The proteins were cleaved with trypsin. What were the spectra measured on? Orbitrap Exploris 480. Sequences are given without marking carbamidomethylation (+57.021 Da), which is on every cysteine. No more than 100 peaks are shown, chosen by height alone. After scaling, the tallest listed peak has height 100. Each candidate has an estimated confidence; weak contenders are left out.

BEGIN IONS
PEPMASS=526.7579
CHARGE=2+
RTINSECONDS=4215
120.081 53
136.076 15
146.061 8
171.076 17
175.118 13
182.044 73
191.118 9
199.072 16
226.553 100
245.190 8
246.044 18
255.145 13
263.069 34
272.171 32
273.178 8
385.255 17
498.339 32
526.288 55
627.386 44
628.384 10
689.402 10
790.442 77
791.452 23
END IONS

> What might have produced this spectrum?
- DM[Oxidation]YEILPR, probability 0.99

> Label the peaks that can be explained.
immonium Y (136.076); y1 (175.118); b2-CH4SO (199.072); y2-NH3 (255.145); b2 (263.069); y2 (272.171); y3 (385.255); y4 (498.339); y5 (627.386); y5+i (628.384); y6 (790.442); y6+i (791.452)

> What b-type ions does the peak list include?
b2.

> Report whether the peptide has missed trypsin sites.
Count: 0.

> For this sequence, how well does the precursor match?
Theory gives m/z 526.7577; the error is then +0.4 ppm.

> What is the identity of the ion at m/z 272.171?
The peak at m/z 272.171 is y2: the last 2 residues (PR), charge 1+.